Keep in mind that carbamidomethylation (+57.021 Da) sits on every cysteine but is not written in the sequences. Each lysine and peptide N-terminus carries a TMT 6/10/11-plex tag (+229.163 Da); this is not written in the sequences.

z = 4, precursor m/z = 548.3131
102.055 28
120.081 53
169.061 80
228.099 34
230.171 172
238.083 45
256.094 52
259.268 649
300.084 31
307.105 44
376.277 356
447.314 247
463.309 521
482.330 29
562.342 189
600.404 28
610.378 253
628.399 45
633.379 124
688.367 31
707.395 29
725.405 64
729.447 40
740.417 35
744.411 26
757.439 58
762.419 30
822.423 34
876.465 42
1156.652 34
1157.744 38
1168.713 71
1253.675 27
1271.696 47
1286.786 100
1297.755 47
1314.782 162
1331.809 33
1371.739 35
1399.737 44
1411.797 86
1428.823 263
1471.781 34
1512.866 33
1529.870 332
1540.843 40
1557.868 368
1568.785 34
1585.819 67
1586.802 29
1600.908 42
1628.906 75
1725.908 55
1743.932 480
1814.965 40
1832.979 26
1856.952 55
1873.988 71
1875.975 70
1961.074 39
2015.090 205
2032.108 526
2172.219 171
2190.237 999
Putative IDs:
* RLEEAKENEADAK, probability 99%
PTMs: only the fixed ones
Calculated monoisotopic mass: 2189.2260 Da
Share of listed intensity explained: 57%
Protein's organism: Bacillus subtilis
Neutral mass: 2189.223 Da
Order taken from the database: R1-E3, A5-E7
Peak labels: 2190.237: p, 1743.932: b11, 1557.868: b9, 376.277: y1, 1529.870: a9, 1428.823: b8, 447.314: y2, 562.342: y3, 230.171: whole tag, 1314.782: b7, 633.379: y4, 1286.786: a7, 1411.797: b8-NH3, 1628.906: b10, 1168.713: b6-NH3, 757.439: b4, 1725.908: b11-H2O, 1297.755: b7-NH3, 628.399: b3, 876.465: y6, 1600.908: a10, 1814.965: b12, 729.447: a4, 1540.843: b9-NH3, 740.417: b4-NH3, 762.419: y5, 482.330: b2-NH3, 102.055: E immonium, 600.404: a3, 744.411: y5-H2O

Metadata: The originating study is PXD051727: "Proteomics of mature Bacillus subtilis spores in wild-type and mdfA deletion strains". Biological source: Bacillus subtilis PY79. Experimental condition: strain: PY79; material: mature spores; extract: high pH reversed-phase peptide fraction; fraction: 1. The sample was digested using trypsin. MS used: Orbitrap Fusion.